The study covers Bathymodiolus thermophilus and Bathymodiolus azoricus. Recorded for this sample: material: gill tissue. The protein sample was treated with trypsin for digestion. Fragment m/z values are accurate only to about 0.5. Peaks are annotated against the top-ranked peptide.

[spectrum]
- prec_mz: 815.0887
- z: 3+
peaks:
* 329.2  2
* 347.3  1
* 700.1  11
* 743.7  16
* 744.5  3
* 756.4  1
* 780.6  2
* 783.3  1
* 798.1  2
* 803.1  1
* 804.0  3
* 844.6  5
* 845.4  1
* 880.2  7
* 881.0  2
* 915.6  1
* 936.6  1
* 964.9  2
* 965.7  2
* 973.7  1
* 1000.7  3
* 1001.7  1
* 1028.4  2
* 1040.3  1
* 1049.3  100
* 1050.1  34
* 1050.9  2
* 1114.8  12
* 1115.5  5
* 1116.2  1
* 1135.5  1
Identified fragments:
* 780.6 = y14^2
* 844.6 = y16^2
* 880.2 = y17^2
* 1000.7 = y20^2
* 1049.3 = y21^2
* 700.1 = y21^3
* 743.7 = y22^3
* 1028.4 = b21^2
* 1114.8 = y22^2 or b12
Sequence: NTMPAGIAGADDEKASGIELIITR
Confidence: almost certain
Also possible: none found
Chemical formula: C103H175N29O37S
Calculated mass: 2442.2424 Da
Precursor error: +0.7 ppm
Explained intensity: 69%
Bonds covered: 7 of 23
Order not shown by the fragments: N1-T2, A5-I7, G9-A10, D11-I21, I22-R24